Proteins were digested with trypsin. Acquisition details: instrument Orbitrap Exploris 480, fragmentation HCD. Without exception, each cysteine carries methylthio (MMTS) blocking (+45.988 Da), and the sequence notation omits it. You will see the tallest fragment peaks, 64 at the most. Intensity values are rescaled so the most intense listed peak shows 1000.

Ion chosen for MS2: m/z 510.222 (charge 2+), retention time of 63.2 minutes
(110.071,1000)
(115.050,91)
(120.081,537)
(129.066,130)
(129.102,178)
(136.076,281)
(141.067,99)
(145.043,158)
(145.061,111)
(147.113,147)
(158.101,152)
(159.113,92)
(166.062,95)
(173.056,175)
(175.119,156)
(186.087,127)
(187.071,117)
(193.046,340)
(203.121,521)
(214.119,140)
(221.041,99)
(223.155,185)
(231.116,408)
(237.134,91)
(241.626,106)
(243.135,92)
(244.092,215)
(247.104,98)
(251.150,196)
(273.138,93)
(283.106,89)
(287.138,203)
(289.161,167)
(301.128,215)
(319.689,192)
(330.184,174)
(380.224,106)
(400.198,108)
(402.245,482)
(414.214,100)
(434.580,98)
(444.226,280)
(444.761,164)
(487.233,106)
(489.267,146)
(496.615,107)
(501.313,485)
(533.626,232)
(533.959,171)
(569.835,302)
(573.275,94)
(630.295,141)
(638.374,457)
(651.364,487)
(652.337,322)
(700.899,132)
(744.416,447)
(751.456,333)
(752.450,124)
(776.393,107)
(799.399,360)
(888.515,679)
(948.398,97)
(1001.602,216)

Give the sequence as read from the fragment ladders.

The precursor ion at m/z 510.222 carries charge 2+, so its neutral mass is 1018.429 Da.

Reading the y ions from the C-terminus, with water plus a proton (19.018) as the start:
y1 147.113: +128.095 = K
y? 489.267: +342.154 = a gap, left open
y? 652.337: +163.070 = Y
y? 799.399: +147.062 = F
y? 948.398: +148.999 = C(+45.99)
MH+ - last y ion: 71.04 = A

The steps fix ACFY[gap 342.154]K, where a mass stands for residues that they leave open.

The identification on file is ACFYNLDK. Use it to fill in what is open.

NLD weighs 342.154, for the gap of 342.154.
The peptide's calculated mass is 1018.425 Da.

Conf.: very high
Explained peaks: 120.081 -> immonium F, 129.102 -> y1-H2O+, 136.076 -> immonium Y, 147.113 -> y1+, 193.046 -> a2+, 221.041 -> b2+, 489.267 -> y4+, 652.337 -> y5+, 799.399 -> y6+, 948.398 -> y7+